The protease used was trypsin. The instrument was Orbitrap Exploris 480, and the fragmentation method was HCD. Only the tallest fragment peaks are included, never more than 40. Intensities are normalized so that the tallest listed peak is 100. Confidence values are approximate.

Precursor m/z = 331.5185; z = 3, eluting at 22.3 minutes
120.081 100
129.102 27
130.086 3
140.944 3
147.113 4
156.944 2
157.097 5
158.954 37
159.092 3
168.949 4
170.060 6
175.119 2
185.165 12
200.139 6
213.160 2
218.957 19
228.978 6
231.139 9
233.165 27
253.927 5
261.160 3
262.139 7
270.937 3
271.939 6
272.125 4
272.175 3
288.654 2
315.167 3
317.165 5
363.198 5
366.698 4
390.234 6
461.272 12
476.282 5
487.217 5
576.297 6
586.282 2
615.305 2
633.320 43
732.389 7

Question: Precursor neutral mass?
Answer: 991.534 Da, obtained as 3 × (m/z − 1.00728).

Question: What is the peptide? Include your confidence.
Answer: FIVGDAKDK
Confidence: 0.99
Other candidates: nothing close

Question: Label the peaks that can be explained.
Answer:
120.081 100 imm F
129.102 27 y1-18
130.086 3 y1-17
140.944 3 ?
147.113 4 y1
156.944 2 ?
157.097 5 internal-VG
158.954 37 ?
159.092 3 ?
168.949 4 ?
170.060 6 ?
175.119 2 ?
185.165 12 internal-IV-28
200.139 6 internal-AK
213.160 2 internal-IV
218.957 19 ?
228.978 6 ?
231.139 9 y4^2
233.165 27 a2
253.927 5 ?
261.160 3 b2
262.139 7 y2
270.937 3 ?
271.939 6 ?
272.125 4 internal-VGD
272.175 3 ?
288.654 2 y5^2
315.167 3 internal-DAK
317.165 5 y6^2
363.198 5 ?
366.698 4 y7^2
390.234 6 y3
461.272 12 y4
476.282 5 ?
487.217 5 ?
576.297 6 y5
586.282 2 ?
615.305 2 y6-18
633.320 43 y6
732.389 7 y7

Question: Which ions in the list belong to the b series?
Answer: b2.